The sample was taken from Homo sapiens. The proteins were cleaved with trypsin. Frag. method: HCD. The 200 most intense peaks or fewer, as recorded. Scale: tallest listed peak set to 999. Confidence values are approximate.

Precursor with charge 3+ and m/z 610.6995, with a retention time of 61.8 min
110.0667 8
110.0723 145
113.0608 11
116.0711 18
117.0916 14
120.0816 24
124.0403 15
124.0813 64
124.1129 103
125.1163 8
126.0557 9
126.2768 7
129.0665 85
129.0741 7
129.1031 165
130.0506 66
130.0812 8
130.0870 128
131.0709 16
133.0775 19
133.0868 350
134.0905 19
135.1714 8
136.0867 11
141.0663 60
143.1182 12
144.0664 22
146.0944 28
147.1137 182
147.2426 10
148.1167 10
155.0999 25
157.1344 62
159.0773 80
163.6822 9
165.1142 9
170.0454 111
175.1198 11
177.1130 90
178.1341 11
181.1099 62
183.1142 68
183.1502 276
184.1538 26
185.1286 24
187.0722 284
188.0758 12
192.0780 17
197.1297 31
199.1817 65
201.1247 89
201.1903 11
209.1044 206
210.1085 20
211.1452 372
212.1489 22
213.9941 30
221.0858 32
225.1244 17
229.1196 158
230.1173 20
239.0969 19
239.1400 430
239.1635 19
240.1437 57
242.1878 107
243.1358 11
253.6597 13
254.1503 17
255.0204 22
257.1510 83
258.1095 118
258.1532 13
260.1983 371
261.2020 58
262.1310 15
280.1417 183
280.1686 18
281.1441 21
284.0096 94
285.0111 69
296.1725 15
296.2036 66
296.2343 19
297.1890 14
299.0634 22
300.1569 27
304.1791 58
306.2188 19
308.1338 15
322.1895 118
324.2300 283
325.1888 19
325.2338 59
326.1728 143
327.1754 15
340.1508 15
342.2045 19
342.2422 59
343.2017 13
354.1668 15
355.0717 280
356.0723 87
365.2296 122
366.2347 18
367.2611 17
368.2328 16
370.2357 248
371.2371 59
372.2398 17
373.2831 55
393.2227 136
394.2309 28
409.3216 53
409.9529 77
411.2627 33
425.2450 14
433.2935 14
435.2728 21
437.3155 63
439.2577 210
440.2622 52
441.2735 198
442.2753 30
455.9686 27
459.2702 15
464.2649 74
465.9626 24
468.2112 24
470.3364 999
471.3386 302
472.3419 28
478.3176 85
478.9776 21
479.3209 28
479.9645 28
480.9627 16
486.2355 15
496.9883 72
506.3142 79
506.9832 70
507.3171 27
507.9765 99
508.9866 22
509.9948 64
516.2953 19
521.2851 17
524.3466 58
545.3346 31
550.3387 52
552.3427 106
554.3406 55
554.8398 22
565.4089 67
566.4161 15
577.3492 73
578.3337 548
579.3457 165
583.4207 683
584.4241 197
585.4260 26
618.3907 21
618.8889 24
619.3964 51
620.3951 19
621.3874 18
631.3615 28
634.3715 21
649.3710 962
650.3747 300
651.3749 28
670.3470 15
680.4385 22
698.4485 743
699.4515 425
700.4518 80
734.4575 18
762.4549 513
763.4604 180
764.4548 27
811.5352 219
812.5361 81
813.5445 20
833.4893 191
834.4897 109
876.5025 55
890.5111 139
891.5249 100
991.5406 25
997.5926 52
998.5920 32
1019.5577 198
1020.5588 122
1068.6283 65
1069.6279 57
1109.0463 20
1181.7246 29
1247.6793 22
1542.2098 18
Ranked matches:
1. [+42.0106]-TLLAHAIAGELDLPILK, probability 0.99
Modified residues: acetylation on the N-terminus; Theoretical neutral mass: 1829.0662 Da; Precursor error: +5.7 ppm; Share of listed intensity explained: 74%; Measured neutral mass: 1829.077 Da; Order not fixed by the main ion series: none
Ion assignments:
mz,ion
147.1137,y1
260.1983,y2
373.2831,y3
470.3364,y4
583.4207,y5
698.4485,y6
811.5352,y7
997.5926,y9
1068.6283,y10
1181.7246,y11
144.0664,b1
257.1510,b2
370.2357,b3
441.2735,b4
578.3337,b5
649.3710,b6
325.1888,b6++
762.4549,b7
833.4893,b8
890.5111,b9
1019.5577,b10
1247.6793,b12
129.1031,y1-H2O
130.0870,y1-NH3
242.1878,y2-H2O
680.4385,y6-H2O
239.1400,b2-H2O
631.3615,b6-H2O
116.0711,a1
342.2422,a3
550.3387,a5
734.4575,a7
129.0665,internal-AG
157.1344,internal-LA-CO
159.0773,internal-GE-CO
181.1099,internal-AH-CO
183.1502,internal-LP-CO
185.1286,internal-LA
187.0722,internal-GE
201.1247,internal-LD-CO
209.1044,internal-AH
211.1452,internal-LP
225.1244,internal-EL-H2O
229.1196,internal-LD
243.1358,internal-EL
258.1095,internal-AGE
280.1417,internal-AHA
300.1569,internal-GEL
322.1895,internal-LAH
324.2300,internal-LPI
326.1728,internal-DLP
342.2045,internal-LDL
435.2728,internal-LLAH
437.3155,internal-LPIL
439.2577,internal-LDLP
110.0723,immonium H
148.1167,y1 isotope
184.1538,internal-LP-CO isotope
188.0758,internal-GE isotope
210.1085,internal-AH isotope
212.1489,internal-LP isotope
240.1437,b2-H2O isotope
258.1532,b2 isotope
261.2020,y2 isotope
281.1441,internal-AHA isotope
325.2338,internal-LPI isotope
327.1754,internal-DLP isotope
371.2371,b3 isotope
372.2398,b3 2nd isotope
440.2622,internal-LDLP isotope
442.2753,b4 isotope
471.3386,y4 isotope
472.3419,y4 2nd isotope
584.4241,y5 isotope
585.4260,y5 2nd isotope
650.3747,b6 isotope
651.3749,b6 2nd isotope
699.4515,y6 isotope
700.4518,y6 2nd isotope
763.4604,b7 isotope
812.5361,y7 isotope
813.5445,y7 2nd isotope
834.4897,b8 isotope
998.5920,y9 isotope
1020.5588,b10 isotope
1069.6279,y10 isotope